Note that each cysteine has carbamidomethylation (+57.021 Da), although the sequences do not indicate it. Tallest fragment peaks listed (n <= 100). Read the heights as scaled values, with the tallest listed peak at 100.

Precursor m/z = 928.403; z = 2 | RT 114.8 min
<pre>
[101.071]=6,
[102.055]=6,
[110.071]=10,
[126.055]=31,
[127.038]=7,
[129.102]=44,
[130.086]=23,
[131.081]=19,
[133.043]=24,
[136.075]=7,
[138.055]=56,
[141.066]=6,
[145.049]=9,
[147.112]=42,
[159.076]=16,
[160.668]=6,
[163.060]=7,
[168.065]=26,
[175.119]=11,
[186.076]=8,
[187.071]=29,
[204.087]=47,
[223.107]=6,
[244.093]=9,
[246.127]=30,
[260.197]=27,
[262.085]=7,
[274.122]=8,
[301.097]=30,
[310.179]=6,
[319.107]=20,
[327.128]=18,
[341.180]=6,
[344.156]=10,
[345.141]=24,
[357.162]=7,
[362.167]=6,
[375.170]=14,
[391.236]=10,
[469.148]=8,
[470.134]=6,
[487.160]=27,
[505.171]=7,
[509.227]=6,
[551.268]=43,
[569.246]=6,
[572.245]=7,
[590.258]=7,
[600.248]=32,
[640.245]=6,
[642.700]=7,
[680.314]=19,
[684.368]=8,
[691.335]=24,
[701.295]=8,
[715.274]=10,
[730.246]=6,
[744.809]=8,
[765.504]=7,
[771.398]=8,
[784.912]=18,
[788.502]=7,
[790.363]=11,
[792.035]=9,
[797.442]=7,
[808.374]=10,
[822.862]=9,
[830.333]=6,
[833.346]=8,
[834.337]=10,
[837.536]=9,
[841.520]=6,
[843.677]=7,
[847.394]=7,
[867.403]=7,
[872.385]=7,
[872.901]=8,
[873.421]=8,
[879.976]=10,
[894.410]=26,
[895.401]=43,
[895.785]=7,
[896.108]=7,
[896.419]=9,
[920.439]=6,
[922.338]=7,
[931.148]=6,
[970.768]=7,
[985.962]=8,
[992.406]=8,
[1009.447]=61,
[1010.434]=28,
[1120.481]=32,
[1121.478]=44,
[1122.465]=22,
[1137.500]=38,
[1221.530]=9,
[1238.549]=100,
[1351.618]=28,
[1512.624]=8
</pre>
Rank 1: GEGTCITQNSQQ(deam)CMLK
Posterior probability: 98%
Mods: deamidation on Q12
Chemical formula: C72H122N22O29S3
Monoisotopic mass: 1854.7910 Da
Share of listed intensity explained: 55%
Backbone bonds with an ion: 14 of 15
Protein's organism: Homo sapiens
Precursor neutral mass: 1854.791 Da
Order not shown by the fragments: G1-E2
Peaks accounted for: 101.07 Q immonium; 102.06 E immonium; 129.10 y1-H2O; 130.09 y1-NH3; 133.04 C(cam) immonium; 147.11 y1; 159.08 a2; 187.07 b2; 244.09 b3; 246.13 internal-CI-CO; 260.20 y2; 262.09 internal-TC; 274.12 internal-CI; 301.10 internal-GTC-H2O; 319.11 internal-GTC; 327.13 b4-H2O; 344.16 internal-TQN; 345.14 b4; 375.17 internal-TCI; 391.24 y3; 487.16 b5-H2O; 505.17 b5; 551.27 y4; 600.25 b6-H2O; 680.31 y5; 701.30 b7-H2O; 808.37 y6; 830.33 b8-NH3; 895.40 y7; 1009.45 y8; 1120.48 y9-NH3; 1121.48 y9-NH3 13C; 1137.50 y9; 1221.53 y10-NH3; 1238.55 y10

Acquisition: The sample was obtained from Homo sapiens. Recorded for this sample: material: ejaculated spermatozoa. Digest: trypsin. The peptide ions were fragmented by HCD.